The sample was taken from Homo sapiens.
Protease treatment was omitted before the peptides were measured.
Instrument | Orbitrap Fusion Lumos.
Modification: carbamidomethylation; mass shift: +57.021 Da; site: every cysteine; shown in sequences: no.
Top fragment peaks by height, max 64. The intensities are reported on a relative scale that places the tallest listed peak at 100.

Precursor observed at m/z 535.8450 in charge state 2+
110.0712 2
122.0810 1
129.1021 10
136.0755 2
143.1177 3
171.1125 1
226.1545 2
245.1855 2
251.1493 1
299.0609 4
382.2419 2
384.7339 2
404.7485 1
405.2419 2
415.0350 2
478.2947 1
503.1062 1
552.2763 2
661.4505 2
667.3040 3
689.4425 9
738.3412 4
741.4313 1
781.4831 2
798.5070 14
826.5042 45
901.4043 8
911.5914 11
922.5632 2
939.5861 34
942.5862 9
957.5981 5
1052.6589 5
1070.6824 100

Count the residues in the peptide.
It contains 9 residues.

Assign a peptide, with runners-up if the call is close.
{"KPRPPLHLL": "confident"}

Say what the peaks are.
245.1855 y2; 382.2419 y3; 942.5862 y8; 226.1545 b2; 689.4425 b6; 826.5042 b7; 939.5861 b8; 404.7485 b7-H2O++; 405.2419 b7-NH3++; 922.5632 b8-NH3; 661.4505 a6; 798.5070 a7; 911.5914 a8; 1070.6824 p; 110.0712 imm. H
Probably co-isolated: AVYADSGNFK/2 at m/z 536.26, with 171.1125 b2; 552.2763 y5; 667.3040 y6; 738.3412 y7; 901.4043 y8